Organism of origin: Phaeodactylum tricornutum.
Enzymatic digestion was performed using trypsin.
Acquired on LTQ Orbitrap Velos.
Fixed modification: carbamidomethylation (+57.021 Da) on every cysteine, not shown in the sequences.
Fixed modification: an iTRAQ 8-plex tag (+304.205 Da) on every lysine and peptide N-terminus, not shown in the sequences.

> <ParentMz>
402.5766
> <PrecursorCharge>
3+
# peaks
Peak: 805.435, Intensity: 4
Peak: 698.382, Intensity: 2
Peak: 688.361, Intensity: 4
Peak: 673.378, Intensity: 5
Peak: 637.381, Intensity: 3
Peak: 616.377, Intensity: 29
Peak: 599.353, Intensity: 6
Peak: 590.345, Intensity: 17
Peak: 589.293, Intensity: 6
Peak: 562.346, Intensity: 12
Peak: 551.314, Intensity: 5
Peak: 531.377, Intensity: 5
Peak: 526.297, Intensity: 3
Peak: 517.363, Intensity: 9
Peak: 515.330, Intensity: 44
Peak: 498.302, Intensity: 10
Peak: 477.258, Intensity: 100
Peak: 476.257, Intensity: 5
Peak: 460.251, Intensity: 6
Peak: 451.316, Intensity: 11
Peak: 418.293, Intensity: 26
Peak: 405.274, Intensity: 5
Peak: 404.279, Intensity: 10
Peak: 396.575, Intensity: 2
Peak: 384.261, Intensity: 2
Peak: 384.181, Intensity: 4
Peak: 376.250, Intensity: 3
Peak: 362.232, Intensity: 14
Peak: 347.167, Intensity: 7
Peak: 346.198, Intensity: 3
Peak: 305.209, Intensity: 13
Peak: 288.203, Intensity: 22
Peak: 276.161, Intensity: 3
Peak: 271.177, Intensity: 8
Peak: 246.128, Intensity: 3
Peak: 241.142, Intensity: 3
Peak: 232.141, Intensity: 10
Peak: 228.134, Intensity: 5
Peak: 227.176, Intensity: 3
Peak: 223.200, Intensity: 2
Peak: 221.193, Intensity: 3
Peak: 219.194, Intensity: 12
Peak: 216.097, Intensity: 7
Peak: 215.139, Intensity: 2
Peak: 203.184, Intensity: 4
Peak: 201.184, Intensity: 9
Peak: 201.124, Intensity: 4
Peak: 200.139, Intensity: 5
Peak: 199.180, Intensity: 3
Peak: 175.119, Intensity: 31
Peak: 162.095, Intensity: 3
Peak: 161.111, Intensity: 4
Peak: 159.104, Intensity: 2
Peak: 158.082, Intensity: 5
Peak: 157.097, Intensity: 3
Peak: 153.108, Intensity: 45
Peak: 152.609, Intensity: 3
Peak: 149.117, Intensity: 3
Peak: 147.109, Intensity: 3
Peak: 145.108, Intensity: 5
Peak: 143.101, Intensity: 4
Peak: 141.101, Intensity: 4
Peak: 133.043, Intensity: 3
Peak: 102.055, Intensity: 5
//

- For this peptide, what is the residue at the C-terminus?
  The residue is arginine (R).

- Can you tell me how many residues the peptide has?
  The peptide has 8 residues.

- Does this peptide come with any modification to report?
  Yes, specifically deamidation on N2.

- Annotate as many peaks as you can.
  175.119 [y1], 288.203 [y2], 515.330 [y4], 616.377 [y5], 362.232 [b1], 477.258 [b2], 590.345 [b3], 805.435 [b5], 271.177 [y2-NH3], 384.261 [y3-NH3], 498.302 [y4-NH3], 599.353 [y5-NH3], 673.378 [b4-H2O], 562.346 [a3], 396.575 [prec-H2O 3+], 199.180 [int II-CO], 200.139 [int NI-CO], 215.139 [int LT], 216.097 [int TN], 227.176 [int II], 228.134 [int NI]

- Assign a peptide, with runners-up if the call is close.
  1. GN(deam)LTNIIR: 0.99

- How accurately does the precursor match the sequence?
  Theory gives m/z 402.5767; the error is then -0.2 ppm.

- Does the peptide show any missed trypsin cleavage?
  It has none.